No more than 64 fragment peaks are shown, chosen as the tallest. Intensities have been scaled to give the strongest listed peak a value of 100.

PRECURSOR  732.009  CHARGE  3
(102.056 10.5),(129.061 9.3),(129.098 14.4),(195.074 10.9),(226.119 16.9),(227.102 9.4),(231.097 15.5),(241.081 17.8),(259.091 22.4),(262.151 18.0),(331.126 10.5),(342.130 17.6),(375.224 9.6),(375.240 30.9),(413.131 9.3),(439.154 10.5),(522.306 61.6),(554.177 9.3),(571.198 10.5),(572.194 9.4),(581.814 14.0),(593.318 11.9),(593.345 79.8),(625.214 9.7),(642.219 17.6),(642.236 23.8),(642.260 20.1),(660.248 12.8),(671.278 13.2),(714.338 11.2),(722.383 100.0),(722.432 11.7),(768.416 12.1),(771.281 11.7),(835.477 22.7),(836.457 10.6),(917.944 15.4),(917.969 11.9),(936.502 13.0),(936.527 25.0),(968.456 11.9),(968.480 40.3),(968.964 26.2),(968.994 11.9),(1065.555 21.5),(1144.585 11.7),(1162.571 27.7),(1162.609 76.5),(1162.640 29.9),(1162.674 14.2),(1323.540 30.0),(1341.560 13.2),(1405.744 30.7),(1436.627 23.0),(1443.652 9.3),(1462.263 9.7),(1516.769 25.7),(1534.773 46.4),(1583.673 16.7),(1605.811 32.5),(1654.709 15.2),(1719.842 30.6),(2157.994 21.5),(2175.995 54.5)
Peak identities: y2 = 262.15, y3 = 375.24, y4 = 522.31, y5 = 593.35, y6 = 722.38, y7 = 835.48, y8 = 936.53, y9 = 1065.56, y10 = 1162.61, y10^2 = 581.81, y12 = 1405.74, y13 = 1534.77, y14 = 1605.81, y15 = 1719.84, y16^2 = 917.94, y17^2 = 968.48, b2 = 259.09, b6 = 660.25, y10-H2O = 1144.59, y13-H2O = 1516.77, b2-H2O = 241.08, b3-H2O = 342.13, b5-H2O = 571.20, b5-NH3 = 572.19, b6-H2O = 642.24, b7-H2O = 771.28, b12-H2O = 1341.56, b12-H2O^2 = 671.28, b14-H2O = 1583.67, b15-H2O = 1654.71, a1 = 102.06, a2 = 231.10, internal PE = 227.10, internal TDN = 331.13
Top hit: EETDNAEDKPETLEAFLSR
Probability: 99%
Calculated monoisotopic mass: 2193.0073 Da | Backbone bonds with an ion: 15 of 18 | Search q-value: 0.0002 | Precursor neutral mass: 2193.005 Da

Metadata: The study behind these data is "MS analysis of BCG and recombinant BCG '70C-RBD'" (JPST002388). The study checks expression of a recombinant fusion protein (MPB70 C-terminal region with the SARS-CoV-2 spike receptor-binding domain) in Mycobacterium bovis BCG. Culture filtrate and cell lysate of parental BCG and recombinant BCG 70C-RBD were separated by SDS-PAGE, and bands near 40 and 60 kDa were analysed by LC-MS/MS. Sample details: organism: Mycobacterium bovis BCG; medium: Sauton medium; extract: SDS-PAGE gel band, in-gel trypsin digest. Digestion of the proteins employed trypsin. Acquired on TripleTOF 5600.